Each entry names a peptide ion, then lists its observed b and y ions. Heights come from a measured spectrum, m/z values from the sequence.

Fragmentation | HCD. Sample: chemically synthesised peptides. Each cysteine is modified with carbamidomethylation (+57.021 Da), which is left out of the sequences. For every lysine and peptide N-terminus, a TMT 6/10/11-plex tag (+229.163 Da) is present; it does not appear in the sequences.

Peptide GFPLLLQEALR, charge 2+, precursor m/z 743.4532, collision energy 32
mz: 1311.7874, intensity: 150, ion: b10
mz: 1199.7147, intensity: 240, ion: y10
mz: 1198.7034, intensity: 150, ion: b9
mz: 1127.6663, intensity: 220, ion: b8
mz: 1052.6462, intensity: 999, ion: y9
mz: 998.6236, intensity: 110, ion: b7
mz: 955.5935, intensity: 50, ion: y8
mz: 870.5651, intensity: 300, ion: b6
mz: 842.5094, intensity: 110, ion: y7
mz: 757.4810, intensity: 460, ion: b5
mz: 729.4254, intensity: 140, ion: y6
mz: 644.3969, intensity: 230, ion: b4
mz: 616.3413, intensity: 60, ion: y5
mz: 600.3610, intensity: 40, ion: y10++
mz: 531.3129, intensity: 30, ion: b3
mz: 526.8268, intensity: 30, ion: y9++
mz: 488.2827, intensity: 50, ion: y4
mz: 434.2601, intensity: 929, ion: b2
mz: 359.2401, intensity: 290, ion: y3
mz: 288.2030, intensity: 40, ion: y2
mz: 287.1917, intensity: 320, ion: b1
mz: 175.1190, intensity: 400, ion: y1

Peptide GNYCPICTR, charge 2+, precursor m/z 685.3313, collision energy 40
mz: 1083.4711, intensity: 50, ion: y8
mz: 969.4281, intensity: 100, ion: y7
mz: 934.4654, intensity: 120, ion: b6
mz: 821.3813, intensity: 80, ion: b5
mz: 806.3647, intensity: 150, ion: y6
mz: 724.3286, intensity: 979, ion: b4
mz: 646.3341, intensity: 380, ion: y5
mz: 564.2979, intensity: 679, ion: b3
mz: 549.2814, intensity: 30, ion: y4
mz: 436.1973, intensity: 180, ion: y3
mz: 401.2346, intensity: 759, ion: b2
mz: 287.1917, intensity: 290, ion: b1
mz: 276.1666, intensity: 240, ion: y2
mz: 175.1190, intensity: 999, ion: y1

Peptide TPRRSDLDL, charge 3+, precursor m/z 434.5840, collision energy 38
mz: 585.8251, intensity: 111, ion: b8++
mz: 528.3116, intensity: 333, ion: b7++
mz: 486.2671, intensity: 222, ion: y8++
mz: 471.7696, intensity: 888, ion: b6++
mz: 414.2561, intensity: 333, ion: b5++
mz: 370.7401, intensity: 222, ion: b4++
mz: 331.2179, intensity: 555, ion: b1
mz: 292.6895, intensity: 111, ion: b3++
mz: 247.1288, intensity: 444, ion: y2
mz: 132.1019, intensity: 999, ion: y1

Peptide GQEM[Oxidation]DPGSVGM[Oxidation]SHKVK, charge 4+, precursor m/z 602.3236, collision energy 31
mz: 1146.5299, intensity: 30, ion: b9
mz: 1047.4614, intensity: 70, ion: b8
mz: 960.4294, intensity: 50, ion: b7
mz: 858.4794, intensity: 70, ion: y12++
mz: 806.3552, intensity: 759, ion: b5
mz: 800.9659, intensity: 450, ion: y11++
mz: 752.4395, intensity: 250, ion: y10++
mz: 723.9288, intensity: 180, ion: y9++
mz: 691.3282, intensity: 120, ion: b4
mz: 680.4128, intensity: 260, ion: y8++
mz: 677.6729, intensity: 30, ion: b15+++
mz: 644.6500, intensity: 30, ion: b14+++
mz: 630.8785, intensity: 699, ion: y7++
mz: 572.6553, intensity: 50, ion: y12+++
mz: 544.2928, intensity: 220, ion: b3
mz: 534.3130, intensity: 999, ion: y11+++
mz: 528.8502, intensity: 160, ion: y5++
mz: 501.9621, intensity: 20, ion: y10+++
mz: 485.3341, intensity: 110, ion: y4++
mz: 482.9550, intensity: 130, ion: y9+++
mz: 475.3441, intensity: 60, ion: y2
mz: 453.9443, intensity: 90, ion: y8+++
mz: 420.9215, intensity: 120, ion: y7+++
mz: 416.8047, intensity: 60, ion: y3++
mz: 415.2502, intensity: 100, ion: b2
mz: 401.9143, intensity: 20, ion: y6+++
mz: 376.2757, intensity: 70, ion: y1
mz: 352.9025, intensity: 20, ion: y5+++
mz: 287.1917, intensity: 10, ion: b1